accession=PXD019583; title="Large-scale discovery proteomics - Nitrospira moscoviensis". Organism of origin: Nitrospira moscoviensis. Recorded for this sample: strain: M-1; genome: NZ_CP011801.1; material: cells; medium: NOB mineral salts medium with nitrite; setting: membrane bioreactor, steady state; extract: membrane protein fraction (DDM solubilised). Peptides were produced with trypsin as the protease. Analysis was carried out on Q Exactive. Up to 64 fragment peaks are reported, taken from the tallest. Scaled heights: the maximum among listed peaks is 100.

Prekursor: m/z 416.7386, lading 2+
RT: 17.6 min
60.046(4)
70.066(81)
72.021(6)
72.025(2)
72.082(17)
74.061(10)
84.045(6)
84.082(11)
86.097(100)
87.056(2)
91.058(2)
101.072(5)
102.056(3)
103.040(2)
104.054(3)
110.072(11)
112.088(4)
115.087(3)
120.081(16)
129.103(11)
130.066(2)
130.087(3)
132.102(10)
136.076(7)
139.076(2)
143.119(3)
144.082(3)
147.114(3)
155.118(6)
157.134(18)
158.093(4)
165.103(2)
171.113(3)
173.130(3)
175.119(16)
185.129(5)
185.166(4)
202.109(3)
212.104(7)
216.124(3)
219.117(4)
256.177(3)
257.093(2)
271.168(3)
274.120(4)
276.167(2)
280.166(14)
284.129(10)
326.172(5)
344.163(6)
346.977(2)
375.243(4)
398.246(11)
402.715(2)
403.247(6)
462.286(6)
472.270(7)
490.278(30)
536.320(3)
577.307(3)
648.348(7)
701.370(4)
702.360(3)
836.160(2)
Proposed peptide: RVFSPNL (moderate)
Precursor neutral mass: 831.463 Da
Marked peaks:
60.046(4) Imm-S
70.066(81) Imm-P
72.021(6) ?
72.025(2) ?
72.082(17) Imm-V
74.061(10) ?
84.045(6) ?
84.082(11) ?
86.097(100) Imm-L/I
87.056(2) Imm-N
91.058(2) ?
101.072(5) ?
102.056(3) ?
103.040(2) ?
104.054(3) ?
110.072(11) ?
112.088(4) Imm-R-17
115.087(3) ?
120.081(16) Imm-F
129.103(11) ?
130.066(2) ?
130.087(3) ?
132.102(10) y1
136.076(7) ?
139.076(2) ?
143.119(3) ?
144.082(3) ?
147.114(3) ?
155.118(6) ?
157.134(18) ?
158.093(4) ?
165.103(2) ?
171.113(3) ?
173.130(3) ?
175.119(16) ?
185.129(5) ?
185.166(4) ?
202.109(3) ?
212.104(7) int(PN)
216.124(3) ?
219.117(4) ?
256.177(3) b2
257.093(2) ?
271.168(3) ?
274.120(4) ?
276.167(2) ?
280.166(14) ?
284.129(10) ?
326.172(5) y3-17
344.163(6) ?
346.977(2) ?
375.243(4) ?
398.246(11) ?
402.715(2) ?
403.247(6) b3
462.286(6) a4
472.270(7) b4-18
490.278(30) b4
536.320(3) ?
577.307(3) y5
648.348(7) ?
701.370(4) b6
702.360(3) ?
836.160(2) ?